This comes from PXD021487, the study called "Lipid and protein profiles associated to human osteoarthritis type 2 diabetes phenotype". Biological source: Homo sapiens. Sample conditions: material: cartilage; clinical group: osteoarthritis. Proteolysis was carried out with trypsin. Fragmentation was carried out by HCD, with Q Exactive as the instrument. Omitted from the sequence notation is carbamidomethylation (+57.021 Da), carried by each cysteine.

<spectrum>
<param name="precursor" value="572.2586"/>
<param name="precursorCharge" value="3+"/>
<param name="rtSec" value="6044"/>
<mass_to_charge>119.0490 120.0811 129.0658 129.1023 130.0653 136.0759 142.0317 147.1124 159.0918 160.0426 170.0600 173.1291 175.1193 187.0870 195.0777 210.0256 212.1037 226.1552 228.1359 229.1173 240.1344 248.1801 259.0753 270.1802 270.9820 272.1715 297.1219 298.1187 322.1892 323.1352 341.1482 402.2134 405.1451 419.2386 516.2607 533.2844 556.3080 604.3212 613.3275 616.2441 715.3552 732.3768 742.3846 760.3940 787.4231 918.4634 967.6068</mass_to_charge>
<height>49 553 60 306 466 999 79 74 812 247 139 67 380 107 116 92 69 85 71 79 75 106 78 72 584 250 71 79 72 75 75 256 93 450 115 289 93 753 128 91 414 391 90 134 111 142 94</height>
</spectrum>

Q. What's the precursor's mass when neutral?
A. The expression (m/z − 1.00728) × 3 evaluates to 1713.754 Da.

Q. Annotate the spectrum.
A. 136.08: Imm-Y | 159.09: Imm-W | 604.32: y5 | 120.08: Imm-F | 419.24: y3 | 715.36: y6-NH3 | 732.38: y6 | 175.12: y1 | 533.28: y4 | 402.21: y3-NH3 | 918.46: y7 | 516.26: y4-NH3 | 405.15: b3 | 616.24: b5-H2O | 259.08: b2-NH3 | 341.15: b3-CH4SO | 322.19: y2 | 212.10: b2-CH4SO

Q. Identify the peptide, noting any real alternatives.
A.
- QM(ox)EQTYWQANPFR (99%)

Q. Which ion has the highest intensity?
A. mz=136.0759; ion=Imm-Y; description=the immonium ion of tyrosine

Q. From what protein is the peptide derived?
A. Cartilage oligomeric matrix protein (COMP, P49747), residues 616 to 628.